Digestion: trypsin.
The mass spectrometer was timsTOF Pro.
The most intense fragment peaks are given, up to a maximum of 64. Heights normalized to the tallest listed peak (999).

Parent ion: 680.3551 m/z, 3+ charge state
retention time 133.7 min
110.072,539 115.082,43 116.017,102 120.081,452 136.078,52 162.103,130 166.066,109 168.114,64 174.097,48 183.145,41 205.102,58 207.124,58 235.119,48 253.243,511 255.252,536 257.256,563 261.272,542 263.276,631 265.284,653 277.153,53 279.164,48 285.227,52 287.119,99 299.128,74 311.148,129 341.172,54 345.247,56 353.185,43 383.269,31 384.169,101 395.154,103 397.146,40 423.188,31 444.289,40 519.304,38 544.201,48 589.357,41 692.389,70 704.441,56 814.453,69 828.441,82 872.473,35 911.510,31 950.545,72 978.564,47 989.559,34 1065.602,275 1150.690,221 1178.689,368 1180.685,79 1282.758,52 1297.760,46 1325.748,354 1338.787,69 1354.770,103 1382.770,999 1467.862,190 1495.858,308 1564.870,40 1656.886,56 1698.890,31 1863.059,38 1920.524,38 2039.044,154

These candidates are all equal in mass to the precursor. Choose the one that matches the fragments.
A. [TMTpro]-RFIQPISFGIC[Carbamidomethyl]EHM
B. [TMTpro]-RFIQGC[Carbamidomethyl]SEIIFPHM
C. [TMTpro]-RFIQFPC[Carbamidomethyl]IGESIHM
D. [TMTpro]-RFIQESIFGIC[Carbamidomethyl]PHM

The answer is D. b and y ions that find a matching peak: 1 for A, 3 for B, 1 for C and 10 for D.

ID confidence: 99%
Fragment matches:
- 110.072: immonium H
- 120.081: immonium F
- 287.119: y2
- 384.169: y3
- 544.201: y4
- 704.441: b3-NH3
- 828.441: b11 2+
- 978.564: b5
- 1065.602: b6
- 1150.690: a7
- 1178.689: b7
- 1297.760: a8
- 1325.748: b8
- 1354.770: a9
- 1382.770: b9
- 1467.862: a10
- 1495.858: b10
- 2039.044: precursor